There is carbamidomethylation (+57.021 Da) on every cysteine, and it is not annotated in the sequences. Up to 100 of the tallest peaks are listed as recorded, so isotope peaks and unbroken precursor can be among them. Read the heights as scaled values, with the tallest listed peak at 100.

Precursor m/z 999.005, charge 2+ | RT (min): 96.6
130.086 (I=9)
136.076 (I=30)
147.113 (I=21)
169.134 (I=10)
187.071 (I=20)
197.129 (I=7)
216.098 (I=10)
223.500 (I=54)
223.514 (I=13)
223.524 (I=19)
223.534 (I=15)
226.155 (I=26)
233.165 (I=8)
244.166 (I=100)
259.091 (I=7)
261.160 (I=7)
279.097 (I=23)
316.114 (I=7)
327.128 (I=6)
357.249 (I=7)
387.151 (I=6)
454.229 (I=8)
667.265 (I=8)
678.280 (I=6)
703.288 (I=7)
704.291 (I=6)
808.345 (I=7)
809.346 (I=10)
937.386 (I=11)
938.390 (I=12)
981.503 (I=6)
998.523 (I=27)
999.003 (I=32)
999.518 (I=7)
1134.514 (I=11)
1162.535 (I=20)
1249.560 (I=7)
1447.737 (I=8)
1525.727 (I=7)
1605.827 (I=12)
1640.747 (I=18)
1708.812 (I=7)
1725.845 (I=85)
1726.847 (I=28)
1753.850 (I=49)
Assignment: YDINEEELRPFFSLPK
How sure: 90%
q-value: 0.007; Protein: oligopeptidase A (KK1_012667, A0A151THA9); Location: 432-447; Taxon: Cajanus cajan
Assignments: 130.086 [y_1-NH3], 136.076 [imm. Y], 147.113 [y_1], 226.155 [y_2-H2O], 244.166 [y_2], 259.091 [internal EE], 279.097 [b_2], 357.249 [y_3], 999.003 [parent(2+)], 1162.535 [b_9], 1605.827 [y_13], 1640.747 [b_13], 1725.845 [a_14], 1726.847 [a_14+i], 1753.850 [b_14]

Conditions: Source organism: Cajanus cajan. Recorded for this sample: material: leaf. The protein sample was treated with trypsin for digestion. Acquisition was done on Q Exactive HF.